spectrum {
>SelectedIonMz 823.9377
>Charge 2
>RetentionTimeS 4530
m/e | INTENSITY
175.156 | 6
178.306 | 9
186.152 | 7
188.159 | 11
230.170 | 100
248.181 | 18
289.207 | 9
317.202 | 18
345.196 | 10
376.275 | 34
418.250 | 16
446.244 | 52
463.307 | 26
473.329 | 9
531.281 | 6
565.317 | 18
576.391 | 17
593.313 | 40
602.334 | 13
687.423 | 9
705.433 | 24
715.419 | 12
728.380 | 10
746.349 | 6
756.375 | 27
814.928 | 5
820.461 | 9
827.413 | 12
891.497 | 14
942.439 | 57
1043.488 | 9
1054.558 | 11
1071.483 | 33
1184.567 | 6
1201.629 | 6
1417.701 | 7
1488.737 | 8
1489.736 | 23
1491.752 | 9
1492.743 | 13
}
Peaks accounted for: 376.275 (y1 +K(+229.16)), 463.307 (y2 +S), 576.391 (y3 +I), 705.433 (y4 +E), 820.461 (y5 +D), 891.497 (y6 +A), 1054.558 (y7 +Y), 1201.629 (y8 +F), 317.202 (b1 +(+229.16)-S), 446.244 (b2 +E), 593.313 (b3 +F), 756.375 (b4 +Y), 827.413 (b5 +A), 942.439 (b6 +D), 1071.483 (b7 +E), 1184.567 (b8 +I), 687.423 (y4-H2O), 289.207 (a1), 418.250 (a2), 565.317 (a3), 728.380 (a4), 1043.488 (a7), 814.928 (p-H2O++), 230.170 (intact tag)
Top hit: (+229.16)-SEFYADEISK(+229.16)
Confidence: 0.99
Chemical formula: C69[13C]8H117N13[15N]2O24
Calculated monoisotopic mass: 1645.8605 Da
Mass error: +0.2 ppm
Share of listed intensity explained: 77%
Bond coverage: 9 of 9

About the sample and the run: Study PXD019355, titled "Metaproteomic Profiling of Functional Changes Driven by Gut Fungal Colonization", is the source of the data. The sample was obtained from Mus musculus. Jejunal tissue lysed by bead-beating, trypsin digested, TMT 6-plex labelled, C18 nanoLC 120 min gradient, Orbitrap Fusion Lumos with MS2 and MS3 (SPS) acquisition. Conditions of this sample: material: jejunal tissue. Cleavage enzyme: trypsin. Instrument: Orbitrap Fusion Lumos, HCD.